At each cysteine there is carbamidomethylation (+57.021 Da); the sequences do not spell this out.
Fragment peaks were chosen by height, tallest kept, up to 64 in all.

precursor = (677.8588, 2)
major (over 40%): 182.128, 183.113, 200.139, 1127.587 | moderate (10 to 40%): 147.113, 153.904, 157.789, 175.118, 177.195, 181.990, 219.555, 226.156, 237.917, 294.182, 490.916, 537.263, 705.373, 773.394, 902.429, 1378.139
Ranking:
1. QVPKEHVNEFK [high]
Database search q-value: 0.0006 | Protein match: UTP--glucose-1-phosphate uridylyltransferase (MMYC01_210161, A0A175VPZ3) | Protein positions: 320-330 | Protein's organism: Madurella mycetomatis | Observed mass: 1353.703 Da | Cleavage: one end was not made by the enzyme | Order not shown by the fragments: Q1-V2, P3-K4, H6-V7, N8-E9
Peak assignments: 147.113 -> y1; 200.139 -> a2; 226.156 -> int. PK; 294.182 -> y2; 537.263 -> y4; 773.394 -> y6; 902.429 -> y7; 1127.587 -> y9

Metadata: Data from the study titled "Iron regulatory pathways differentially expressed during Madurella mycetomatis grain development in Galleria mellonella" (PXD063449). Derived from Madurella mycetomatis. The sample: strain: MM55; material: mycelia; treatment: iron limitation; time: 7 days; medium: iron-deplete yeast nitrogen base with glucose and glutamine, pH 6.5; extract: SDS lysate, FASP tryptic digest. For digestion, trypsin was used. Instrument used: Q Exactive. Fragmentation used: HCD.